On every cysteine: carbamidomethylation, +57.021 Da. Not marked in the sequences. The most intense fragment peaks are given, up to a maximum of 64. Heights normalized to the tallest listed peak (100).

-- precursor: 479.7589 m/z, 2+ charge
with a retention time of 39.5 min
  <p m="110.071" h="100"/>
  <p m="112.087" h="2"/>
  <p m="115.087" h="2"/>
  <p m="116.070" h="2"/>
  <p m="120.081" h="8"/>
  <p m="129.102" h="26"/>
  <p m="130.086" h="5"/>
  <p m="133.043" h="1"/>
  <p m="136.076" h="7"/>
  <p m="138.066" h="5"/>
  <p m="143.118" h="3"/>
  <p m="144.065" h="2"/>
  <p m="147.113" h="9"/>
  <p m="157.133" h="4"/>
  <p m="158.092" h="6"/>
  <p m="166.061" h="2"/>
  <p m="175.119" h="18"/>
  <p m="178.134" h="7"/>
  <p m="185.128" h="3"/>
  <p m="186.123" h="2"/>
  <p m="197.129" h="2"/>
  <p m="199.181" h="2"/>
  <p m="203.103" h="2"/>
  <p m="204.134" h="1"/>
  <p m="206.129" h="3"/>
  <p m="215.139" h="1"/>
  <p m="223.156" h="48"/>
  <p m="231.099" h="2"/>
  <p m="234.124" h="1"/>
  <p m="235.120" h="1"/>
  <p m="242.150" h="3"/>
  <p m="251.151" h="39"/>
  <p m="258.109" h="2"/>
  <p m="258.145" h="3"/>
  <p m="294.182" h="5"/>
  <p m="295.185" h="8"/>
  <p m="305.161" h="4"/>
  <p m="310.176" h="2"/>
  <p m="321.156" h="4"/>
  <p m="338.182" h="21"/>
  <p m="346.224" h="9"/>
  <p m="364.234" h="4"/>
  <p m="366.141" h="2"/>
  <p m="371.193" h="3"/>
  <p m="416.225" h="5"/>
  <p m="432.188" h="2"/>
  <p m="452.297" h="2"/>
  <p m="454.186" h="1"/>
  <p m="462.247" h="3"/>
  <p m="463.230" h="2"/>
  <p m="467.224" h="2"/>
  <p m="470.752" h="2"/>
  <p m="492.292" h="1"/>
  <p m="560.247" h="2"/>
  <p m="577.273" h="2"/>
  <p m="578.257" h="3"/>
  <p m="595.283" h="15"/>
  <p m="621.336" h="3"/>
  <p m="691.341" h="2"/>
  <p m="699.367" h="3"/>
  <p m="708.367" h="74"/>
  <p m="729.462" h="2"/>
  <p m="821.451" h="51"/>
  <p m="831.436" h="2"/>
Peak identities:
- imm H, 110.071
- imm R-NH3, 112.087
- imm Y, 136.076
- y_1-NH3, 158.092
- y_1, 175.119
- a_2, 223.156
- int(IQ), 242.150
- b_2, 251.151
- int(QE), 258.109
- y_2-NH3, 321.156
- y_2, 338.182
- b_3-H2O, 346.224
- b_3, 364.234
- int(IQE), 371.193
- y_3, 467.224
- precursor-H2O++, 470.752
- b_4, 492.292
- y_4-H2O, 577.273
- y_4-NH3, 578.257
- y_4, 595.283
- b_5, 621.336
- y_5-NH3, 691.341
- y_5, 708.367
- y_6, 821.451
Candidate peptides: {"HLIQEYR": "secure, 99%"}
Elemental formula: C43H67N13O12
Mass error: +0.0 ppm
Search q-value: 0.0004
Neutral mass: 957.503 Da

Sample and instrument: Cleavage enzyme: trypsin. These are HCD spectra acquired on Orbitrap Exploris 480.